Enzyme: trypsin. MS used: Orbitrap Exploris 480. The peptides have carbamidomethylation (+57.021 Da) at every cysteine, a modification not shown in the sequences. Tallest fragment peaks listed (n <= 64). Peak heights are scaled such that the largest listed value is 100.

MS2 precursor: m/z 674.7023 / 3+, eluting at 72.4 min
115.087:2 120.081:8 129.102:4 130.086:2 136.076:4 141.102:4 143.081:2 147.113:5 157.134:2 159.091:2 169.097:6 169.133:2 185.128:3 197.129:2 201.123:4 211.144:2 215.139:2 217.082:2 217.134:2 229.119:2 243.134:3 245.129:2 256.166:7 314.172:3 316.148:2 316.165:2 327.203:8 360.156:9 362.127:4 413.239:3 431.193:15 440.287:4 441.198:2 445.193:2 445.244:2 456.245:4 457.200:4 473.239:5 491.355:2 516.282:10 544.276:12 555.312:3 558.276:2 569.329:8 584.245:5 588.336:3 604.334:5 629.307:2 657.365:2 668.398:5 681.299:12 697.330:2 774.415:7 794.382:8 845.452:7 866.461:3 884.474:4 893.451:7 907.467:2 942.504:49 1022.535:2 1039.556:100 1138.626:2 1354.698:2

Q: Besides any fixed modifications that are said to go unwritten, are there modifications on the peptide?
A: No, there is none to report.

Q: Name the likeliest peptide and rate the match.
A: AAIALEVTDVPPAWNDIVK, probability 99%

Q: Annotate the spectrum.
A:
  147.113 y1
  588.336 y5
  774.415 y6
  845.452 y7
  942.504 y8
  1039.556 y9
  1138.626 y10
  1354.698 y12
  143.081 b2
  256.166 b3
  327.203 b4
  440.287 b5
  569.329 b6
  668.398 b7
  884.474 b9
  129.102 y1-H2O
  130.086 y1-NH3
  1022.535 y9-NH3
  866.461 b9-H2O
  115.087 a2
  141.102 int. PA-CO
  157.134 int. AI-CO
  169.097 int. PA
  169.133 int. VP-CO
  185.128 int. AI
  197.129 int. VP
  201.123 int. VT
  215.139 int. LE-CO
  217.082 int. TD
  229.119 int. EV
  243.134 int. LE
  314.172 int. ALE
  316.148 int. VTD
  413.239 int. ALEV
  445.193 int. EVTD
  584.245 int. PAWND
  681.299 int. PPAWND
  697.330 int. PAWNDI
  159.091 imm. W

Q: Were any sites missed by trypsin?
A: No missed cleavages.